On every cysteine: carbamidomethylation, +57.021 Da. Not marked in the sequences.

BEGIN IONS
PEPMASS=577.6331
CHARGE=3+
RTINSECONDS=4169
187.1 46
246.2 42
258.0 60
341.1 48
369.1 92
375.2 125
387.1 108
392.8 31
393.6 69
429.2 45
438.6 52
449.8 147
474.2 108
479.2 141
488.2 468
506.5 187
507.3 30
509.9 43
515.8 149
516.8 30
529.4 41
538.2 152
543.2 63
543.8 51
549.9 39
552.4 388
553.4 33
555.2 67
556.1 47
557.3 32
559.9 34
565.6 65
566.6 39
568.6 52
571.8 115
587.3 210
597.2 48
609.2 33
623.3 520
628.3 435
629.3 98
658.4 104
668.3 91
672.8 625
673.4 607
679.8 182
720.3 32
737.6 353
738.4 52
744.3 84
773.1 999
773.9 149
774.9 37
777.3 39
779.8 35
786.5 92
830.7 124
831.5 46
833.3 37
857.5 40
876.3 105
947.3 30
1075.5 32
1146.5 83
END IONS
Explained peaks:
b2+	187.1
b3+	258.0
b4-H2O+	369.1
b4+	387.1
y7++	392.8
y8++	449.8
b8++	474.2
y9++	506.5
y13+++	515.8
b9++	552.4
b5-H2O+	555.2
p-H2O+++	571.8
y6+	628.3
y6+ isotope	629.3
y11++	672.8
b6+	720.3
y12++	737.6
y13++	773.1
y14++	830.7
b7+	833.3
b8+	947.3
Hits: {"ADAEWFLNRPALAEK": "99%"}
Theoretical neutral mass: 1729.8788 Da | Precursor error: -0.7 ppm | Explained intensity: 49% | Backbone bonds with an ion: 8 of 14 | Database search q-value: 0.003 | From protein: Aconitate hydratase B (acnB, P36683) | Taxon: Escherichia coli | Termini: one end was not made by the enzyme | Stretches of unproven order: W5-F6, P10-K15

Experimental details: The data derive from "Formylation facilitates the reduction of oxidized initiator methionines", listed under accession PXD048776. The biological material was derived from Escherichia coli. Recorded for this sample: method: C18 nanoLC, Orbitrap Fusion Lumos, positive mode, DDA CID. The digest was prepared with trypsin. Acquired with CID fragmentation. Fragment m/z values are accurate only to about 0.5.